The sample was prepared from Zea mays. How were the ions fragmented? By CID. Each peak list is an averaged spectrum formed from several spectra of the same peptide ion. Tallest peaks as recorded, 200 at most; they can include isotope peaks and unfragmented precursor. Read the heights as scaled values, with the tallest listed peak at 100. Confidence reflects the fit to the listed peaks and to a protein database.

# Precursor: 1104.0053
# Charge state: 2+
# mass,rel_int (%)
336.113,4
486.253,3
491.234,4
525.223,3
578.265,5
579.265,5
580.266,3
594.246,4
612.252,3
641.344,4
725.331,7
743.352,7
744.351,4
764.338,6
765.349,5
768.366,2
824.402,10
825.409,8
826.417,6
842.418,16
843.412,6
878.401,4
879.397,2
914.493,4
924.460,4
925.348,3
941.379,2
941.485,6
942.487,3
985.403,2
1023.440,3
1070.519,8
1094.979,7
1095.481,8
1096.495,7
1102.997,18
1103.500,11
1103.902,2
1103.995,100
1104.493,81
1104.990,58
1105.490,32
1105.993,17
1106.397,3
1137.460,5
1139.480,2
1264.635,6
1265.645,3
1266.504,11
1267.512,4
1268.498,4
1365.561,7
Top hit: EQGLDSLVVEDGSNWSMGQR
Posterior probability: 90%
Molecular formula: C91H143N27O35S | Theoretical neutral mass: 2205.9961 Da | Intensity explained: 79% | Bond coverage: 7 of 19 | Stretches of unproven order: E1-L7, D11-N14, M17-R20
What each peak is: 491.234 = y4; 525.223 = b5-H2O; 578.265 = y5; 612.252 = b6-H2O; 725.331 = b7-H2O; 743.352 = b7; 744.351 = b7 isotope; 764.338 = y6; 765.349 = y6 isotope; 824.402 = b8-H2O; 825.409 = b8-H2O isotope; 826.417 = b8-H2O 2nd isotope; 842.418 = b8; 843.412 = b8 isotope; 924.460 = b9-NH3; 941.485 = b9; 942.487 = b9 isotope; 1070.519 = b10; 1094.979 = prec-H2O 2+; 1095.481 = prec-H2O 2+ isotope; 1103.995 = prec 2+; 1104.493 = prec 2+ isotope; 1104.990 = prec 2+ 2nd isotope; 1105.490 = prec 2+ 3rd isotope; 1137.460 = y10; 1266.504 = y11; 1267.512 = y11 isotope; 1268.498 = y11 2nd isotope; 1365.561 = y12